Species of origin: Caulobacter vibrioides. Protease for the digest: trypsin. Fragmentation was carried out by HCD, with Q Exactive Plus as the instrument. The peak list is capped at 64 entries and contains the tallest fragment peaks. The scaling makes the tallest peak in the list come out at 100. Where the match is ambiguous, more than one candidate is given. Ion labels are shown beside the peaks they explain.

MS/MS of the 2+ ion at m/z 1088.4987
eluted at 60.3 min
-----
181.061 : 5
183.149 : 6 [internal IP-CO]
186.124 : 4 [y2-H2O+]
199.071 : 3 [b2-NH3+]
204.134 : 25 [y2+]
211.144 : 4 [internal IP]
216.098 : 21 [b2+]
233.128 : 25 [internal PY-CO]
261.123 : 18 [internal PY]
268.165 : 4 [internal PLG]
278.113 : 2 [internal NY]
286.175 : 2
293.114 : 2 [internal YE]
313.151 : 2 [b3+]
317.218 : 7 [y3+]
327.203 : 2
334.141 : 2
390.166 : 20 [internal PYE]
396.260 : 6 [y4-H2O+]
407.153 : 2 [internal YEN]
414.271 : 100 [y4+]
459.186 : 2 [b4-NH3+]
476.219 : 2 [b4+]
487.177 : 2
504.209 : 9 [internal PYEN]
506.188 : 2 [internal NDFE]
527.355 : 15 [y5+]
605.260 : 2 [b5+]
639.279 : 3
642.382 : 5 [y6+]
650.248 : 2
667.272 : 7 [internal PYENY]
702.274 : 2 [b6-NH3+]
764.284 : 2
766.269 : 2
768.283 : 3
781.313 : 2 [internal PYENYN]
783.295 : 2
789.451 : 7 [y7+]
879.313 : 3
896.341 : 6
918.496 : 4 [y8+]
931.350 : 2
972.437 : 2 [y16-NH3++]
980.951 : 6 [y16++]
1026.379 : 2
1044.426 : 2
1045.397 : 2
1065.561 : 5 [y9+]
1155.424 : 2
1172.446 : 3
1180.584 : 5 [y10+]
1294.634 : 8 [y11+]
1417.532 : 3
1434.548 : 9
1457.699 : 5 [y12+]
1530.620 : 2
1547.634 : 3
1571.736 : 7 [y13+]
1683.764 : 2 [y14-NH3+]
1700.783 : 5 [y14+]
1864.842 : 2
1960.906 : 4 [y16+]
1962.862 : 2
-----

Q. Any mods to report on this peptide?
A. No, none to report.

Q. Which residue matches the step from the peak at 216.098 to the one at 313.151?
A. That is a gap of 97.053, so it matches proline (P) (residue mass 97.053).

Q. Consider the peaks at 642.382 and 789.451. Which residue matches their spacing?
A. For a gap of 147.069, the match is phenylalanine (F), with residue mass 147.068.

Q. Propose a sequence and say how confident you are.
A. SQPYENYNDFEFDIPLGK, very strong, 99%

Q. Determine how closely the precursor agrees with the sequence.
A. The calculated m/z is 1088.4971, so the error is +1.5 ppm.

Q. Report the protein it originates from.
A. NADH-quinone oxidoreductase subunit D (nuoD, Q9A6X4), residues 238 to 255.

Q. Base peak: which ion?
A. Ion: y4+. m/z: 414.271. Corresponds to the last 4 residues (PLGK), charge 1+.

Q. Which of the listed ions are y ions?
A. y2, y3, y4, y5, y6, y7, y8, y9, y10, y11, y12, y13, y14 and y16.